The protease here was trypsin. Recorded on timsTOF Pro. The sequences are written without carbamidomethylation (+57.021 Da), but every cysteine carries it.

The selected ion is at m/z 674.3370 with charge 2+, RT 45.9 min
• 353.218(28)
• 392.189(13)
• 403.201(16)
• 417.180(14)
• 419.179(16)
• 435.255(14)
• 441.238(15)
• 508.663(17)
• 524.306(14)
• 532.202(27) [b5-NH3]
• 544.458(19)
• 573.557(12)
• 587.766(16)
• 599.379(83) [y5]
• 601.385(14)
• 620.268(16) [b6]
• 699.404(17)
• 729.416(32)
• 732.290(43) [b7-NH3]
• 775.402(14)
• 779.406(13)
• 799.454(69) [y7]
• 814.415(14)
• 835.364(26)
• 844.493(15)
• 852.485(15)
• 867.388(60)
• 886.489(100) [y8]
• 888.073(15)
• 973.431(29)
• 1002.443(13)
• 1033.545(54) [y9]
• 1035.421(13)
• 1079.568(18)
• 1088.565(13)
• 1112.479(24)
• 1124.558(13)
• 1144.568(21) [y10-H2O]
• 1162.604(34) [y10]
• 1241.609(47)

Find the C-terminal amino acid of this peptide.
Lysine, i.e. K.

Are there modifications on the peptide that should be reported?
No reportable modification.

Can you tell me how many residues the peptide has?
12 amino acid residues.

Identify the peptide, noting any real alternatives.
ANEFSAEPIIEK
ID confidence: 99%

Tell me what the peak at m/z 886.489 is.
m/z 886.489: y8, the last 8 residues (SAEPIIEK), charge 1+.

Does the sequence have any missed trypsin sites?
No, none.

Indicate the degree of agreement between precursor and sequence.
Theory gives m/z 674.3432; the error is then -9.2 ppm.